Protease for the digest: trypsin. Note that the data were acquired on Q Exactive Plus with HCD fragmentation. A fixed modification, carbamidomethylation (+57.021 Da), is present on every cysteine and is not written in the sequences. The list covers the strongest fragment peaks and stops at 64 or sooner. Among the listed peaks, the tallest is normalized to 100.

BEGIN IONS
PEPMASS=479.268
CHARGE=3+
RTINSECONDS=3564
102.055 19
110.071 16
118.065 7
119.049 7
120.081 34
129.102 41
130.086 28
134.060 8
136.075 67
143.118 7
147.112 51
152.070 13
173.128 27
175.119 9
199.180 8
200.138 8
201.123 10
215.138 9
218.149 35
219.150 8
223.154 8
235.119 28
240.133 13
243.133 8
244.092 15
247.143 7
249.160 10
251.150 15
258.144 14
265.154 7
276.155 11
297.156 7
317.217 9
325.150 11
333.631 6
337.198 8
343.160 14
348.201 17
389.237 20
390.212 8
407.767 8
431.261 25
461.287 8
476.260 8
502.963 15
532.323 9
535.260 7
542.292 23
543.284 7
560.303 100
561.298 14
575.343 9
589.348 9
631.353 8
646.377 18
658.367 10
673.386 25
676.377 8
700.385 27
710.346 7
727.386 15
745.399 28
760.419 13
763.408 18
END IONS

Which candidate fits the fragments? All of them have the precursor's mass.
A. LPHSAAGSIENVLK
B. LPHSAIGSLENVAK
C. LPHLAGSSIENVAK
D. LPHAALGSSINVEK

Option: C; peptide: LPHLAGSSIENVAK. A count of matched b and y ions gives 2 for A, 11 for B, 14 for C and 3 for D.

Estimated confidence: confident, 99%
Fragment ions:
imm. E: 102.055
imm. H: 110.071
y1-18: 129.102
y1-17: 130.086
y1: 147.112
y2-18: 200.138
y2-17: 201.123
IE-28 internal: 215.138
y2: 218.149
HL-28 internal: 223.154
PH internal: 235.119
IE internal: 243.133
EN internal: 244.092
HL internal: 251.150
y3: 317.217
ENV-18 internal: 325.150
y6^2: 337.198
ENV internal: 343.160
b3: 348.201
y4: 431.261
b4: 461.287
PHLAG internal: 476.260
b5: 532.323
y5-18: 542.292
y5: 560.303
b6: 589.348
b7-18: 658.367
y6: 673.386
b7: 676.377
b8-18: 745.399
y7: 760.419
b8: 763.408